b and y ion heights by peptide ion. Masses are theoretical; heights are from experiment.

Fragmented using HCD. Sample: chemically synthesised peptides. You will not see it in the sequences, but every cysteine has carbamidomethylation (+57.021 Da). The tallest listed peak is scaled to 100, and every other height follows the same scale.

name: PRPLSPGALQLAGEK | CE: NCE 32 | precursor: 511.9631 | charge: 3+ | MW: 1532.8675
147.113,17 y1
232.653,3 b4 2+
254.161,28 b2
259.153,1 y5 2+
276.169,15 b5 2+
323.182,4 y6 2+
324.695,7 b6 2+
333.177,35 y3
351.214,2 b3
353.206,39 b7 2+
379.724,15 y7 2+
388.724,58 b8 2+
404.214,58 y4
415.243,1 y8 2+
445.266,16 b9 2+
464.298,23 b4
492.280,75 y10 2+
509.296,17 b10 2+
517.298,79 y5
535.796,3 y11 2+
551.330,88 b5
565.838,3 b11 2+
601.356,1 b12 2+
629.867,1 b13 2+
645.357,75 y6
705.404,58 b7
718.915,2 y14 2+
758.441,50 y7
776.441,100 b8
829.478,21 y8
886.499,43 y9
889.525,21 b9
983.552,11 y10
1017.584,6 b10

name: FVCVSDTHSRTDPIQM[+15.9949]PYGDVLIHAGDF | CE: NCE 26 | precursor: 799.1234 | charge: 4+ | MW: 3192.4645
166.086,6 y1
247.144,42 b2
281.113,5 y2
407.175,24 b3
546.231,56 y5
581.942,44 b15 3+
593.275,8 b5
630.954,57 b16 3+
652.320,68 y12 2+
659.315,36 y6
703.312,35 b12 2+
725.837,19 y13 2+
751.838,19 b13 2+
772.399,44 y7
808.380,65 b14 2+
871.467,37 y8
872.410,100 b15 2+
894.935,8 y16 2+
929.773,8 y25 3+
945.927,95 b16 2+
983.117,25 y26 3+
986.494,13 y9
1043.516,89 y10
1081.023,7 y19 2+
1162.010,15 b20 2+
1206.579,14 y11
1211.544,9 b21 2+
1303.632,71 y12
1324.628,6 b23 2+
1405.616,6 b12

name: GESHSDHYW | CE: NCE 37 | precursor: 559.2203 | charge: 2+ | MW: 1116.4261
187.071,50 b2
205.097,84 y1
274.103,5 b3
368.160,54 y2
375.644,54 b7 2+
411.162,24 b4
422.672,12 y6 2+
457.175,17 b8 2+
466.188,13 y7 2+
498.194,24 b5
505.219,15 y3
613.221,86 b6
620.246,7 y4
707.278,21 y5
750.280,100 b7
844.337,8 y6
913.344,11 b8
931.369,16 y7

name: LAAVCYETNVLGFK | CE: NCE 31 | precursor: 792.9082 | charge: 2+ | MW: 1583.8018
147.113,18 y1
185.128,77 b2
256.166,100 b3
294.181,11 y2
351.203,24 y3
355.234,21 b4
464.287,28 y4
563.355,6 y5
615.795,11 y10 2+
665.329,5 y11 2+
677.398,8 y6
778.446,23 y7
907.488,30 y8
1070.552,42 y9
1230.582,58 y10
1329.651,10 y11
1400.688,6 y12